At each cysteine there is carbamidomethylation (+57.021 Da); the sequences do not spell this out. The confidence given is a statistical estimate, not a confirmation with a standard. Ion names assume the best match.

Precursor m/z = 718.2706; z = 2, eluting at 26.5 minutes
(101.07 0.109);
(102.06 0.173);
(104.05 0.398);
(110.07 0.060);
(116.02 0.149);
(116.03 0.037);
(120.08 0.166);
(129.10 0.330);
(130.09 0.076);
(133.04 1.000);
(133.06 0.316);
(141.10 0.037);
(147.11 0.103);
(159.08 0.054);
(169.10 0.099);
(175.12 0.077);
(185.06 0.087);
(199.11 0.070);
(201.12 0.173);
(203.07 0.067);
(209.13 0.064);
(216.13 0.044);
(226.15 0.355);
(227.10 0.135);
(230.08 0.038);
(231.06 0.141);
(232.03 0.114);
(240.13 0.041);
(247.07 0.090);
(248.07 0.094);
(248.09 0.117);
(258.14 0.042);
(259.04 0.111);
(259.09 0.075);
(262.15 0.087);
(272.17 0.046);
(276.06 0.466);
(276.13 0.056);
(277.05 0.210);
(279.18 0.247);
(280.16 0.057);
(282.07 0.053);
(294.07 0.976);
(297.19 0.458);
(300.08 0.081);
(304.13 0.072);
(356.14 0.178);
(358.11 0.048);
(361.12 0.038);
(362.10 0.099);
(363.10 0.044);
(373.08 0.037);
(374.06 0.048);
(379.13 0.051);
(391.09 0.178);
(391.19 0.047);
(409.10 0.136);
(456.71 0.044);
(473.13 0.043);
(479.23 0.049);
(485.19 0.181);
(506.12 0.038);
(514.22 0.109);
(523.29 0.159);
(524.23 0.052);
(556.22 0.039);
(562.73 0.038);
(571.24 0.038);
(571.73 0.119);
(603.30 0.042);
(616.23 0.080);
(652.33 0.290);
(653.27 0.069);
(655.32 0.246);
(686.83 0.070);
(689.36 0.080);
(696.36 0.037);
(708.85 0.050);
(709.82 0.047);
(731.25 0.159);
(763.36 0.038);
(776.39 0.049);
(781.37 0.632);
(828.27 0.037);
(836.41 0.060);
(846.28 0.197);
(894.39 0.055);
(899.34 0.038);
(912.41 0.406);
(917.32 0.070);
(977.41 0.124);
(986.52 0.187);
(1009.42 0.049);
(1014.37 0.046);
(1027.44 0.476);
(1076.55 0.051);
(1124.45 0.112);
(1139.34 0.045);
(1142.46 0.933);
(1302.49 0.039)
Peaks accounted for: 294.07 -> y2 +CD; 409.10 -> y3 +D; 1139.34 -> y9; 226.15 -> b2 +KP; 297.19 -> b3 +A; 523.29 -> b5 +PE; 652.33 -> b6 +E; 781.37 -> b7 +E; 391.19 -> b7(2+); 912.41 -> b8 +M; 456.71 -> b8(2+); 1027.44 -> b9 +D; 514.22 -> b9(2+); 1142.46 -> b10 +D; 571.73 -> b10(2+); 1302.49 -> b11 +C; 116.03 -> y1-H2O; 276.06 -> y2-H2O; 391.09 -> y3-H2O; 506.12 -> y4-H2O; 209.13 -> b2-NH3; 279.18 -> b3-H2O; 280.16 -> b3-NH3; 763.36 -> b7-H2O; 894.39 -> b8-H2O; 1009.42 -> b9-H2O; 1124.45 -> b10-H2O; 562.73 -> b10-H2O(2+); 141.10 -> internal PA-CO; 169.10 -> internal PA; 199.11 -> internal PE-CO; 203.07 -> internal DD-CO; 227.10 -> internal PE; 231.06 -> internal DD; 247.07 -> internal MD; 259.09 -> internal EE; 356.14 -> internal PEE; 362.10 -> internal MDD; 485.19 -> internal PEEE; 524.23 -> internal PAPEE; 616.23 -> internal PEEEM; 653.27 -> internal PAPEEE; 731.25 -> internal PEEEMD; 102.06 -> E immonium; 104.05 -> M immonium; 133.04 -> C(cam) immonium
First choice: KPAPEEEMDDCD
ID confidence: 99%
Modified residues: only the fixed ones | Calculated monoisotopic mass: 1434.5279 Da | Intensity explained: 67% | Peptide ends: one end was not made by the enzyme | Order taken from the database: K1-P2, P4-E5

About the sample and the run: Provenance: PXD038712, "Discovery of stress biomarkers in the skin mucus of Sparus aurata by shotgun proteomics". Sampled organism(s): Sparus aurata. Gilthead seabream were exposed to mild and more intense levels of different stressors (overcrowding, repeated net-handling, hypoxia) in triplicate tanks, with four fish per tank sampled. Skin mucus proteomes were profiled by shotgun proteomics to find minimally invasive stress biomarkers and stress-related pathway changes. Sample details: material: skin mucus; treatment: hypoxia. The digest was prepared with trypsin. Acquisition instrument: Q Exactive.